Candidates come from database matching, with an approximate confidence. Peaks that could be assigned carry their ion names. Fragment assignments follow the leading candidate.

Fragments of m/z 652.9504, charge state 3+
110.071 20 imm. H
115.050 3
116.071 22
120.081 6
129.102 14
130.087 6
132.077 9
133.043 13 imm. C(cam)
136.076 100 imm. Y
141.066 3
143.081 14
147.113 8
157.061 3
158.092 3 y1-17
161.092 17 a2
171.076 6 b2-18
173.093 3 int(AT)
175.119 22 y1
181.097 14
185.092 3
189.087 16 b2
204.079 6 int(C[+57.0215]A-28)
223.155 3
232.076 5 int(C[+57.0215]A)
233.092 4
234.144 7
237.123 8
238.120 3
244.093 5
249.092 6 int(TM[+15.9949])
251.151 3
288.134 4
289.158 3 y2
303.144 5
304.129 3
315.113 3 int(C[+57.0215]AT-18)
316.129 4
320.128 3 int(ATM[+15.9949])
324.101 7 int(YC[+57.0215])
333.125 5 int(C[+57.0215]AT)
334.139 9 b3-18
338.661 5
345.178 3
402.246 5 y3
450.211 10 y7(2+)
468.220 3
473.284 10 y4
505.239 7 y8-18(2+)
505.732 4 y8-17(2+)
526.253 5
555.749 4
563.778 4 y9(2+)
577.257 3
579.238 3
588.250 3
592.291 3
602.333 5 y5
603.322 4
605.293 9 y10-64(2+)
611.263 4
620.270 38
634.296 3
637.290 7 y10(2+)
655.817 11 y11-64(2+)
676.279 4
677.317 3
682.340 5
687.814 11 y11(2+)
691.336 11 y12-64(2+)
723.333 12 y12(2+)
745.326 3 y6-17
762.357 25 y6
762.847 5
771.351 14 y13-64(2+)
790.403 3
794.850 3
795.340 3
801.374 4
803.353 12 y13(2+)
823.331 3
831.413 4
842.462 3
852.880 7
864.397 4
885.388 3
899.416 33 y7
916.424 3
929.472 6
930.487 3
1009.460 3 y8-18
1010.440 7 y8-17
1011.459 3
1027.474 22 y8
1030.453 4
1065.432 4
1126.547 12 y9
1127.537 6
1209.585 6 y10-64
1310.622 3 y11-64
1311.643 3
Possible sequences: {"STYC[+57.0215]ATM[+15.9949]VQHC[+57.0215]EALNR": "99%"}
PTMs: carbamidomethylation on C4, oxidation on M7 and carbamidomethylation on C11 | Formula: C78H125N25O28S3 | Theoretical neutral mass: 1955.8288 Da | Matched intensity: 60% | Bonds covered: 14 of 15 | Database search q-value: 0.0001 | Protein: GPN-loop GTPase 3 (GPN3, Q9UHW5)

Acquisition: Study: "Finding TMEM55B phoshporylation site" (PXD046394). The origin of the sample is Homo sapiens. Experimental condition: strain: U2OS; material: cells; genotype: TMEM55B wild type-GFP expression (adenovirus); extract: GFP pull-down, gel band, chymotrypsin digest. Which instrument and fragmentation? Orbitrap Fusion Lumos and HCD.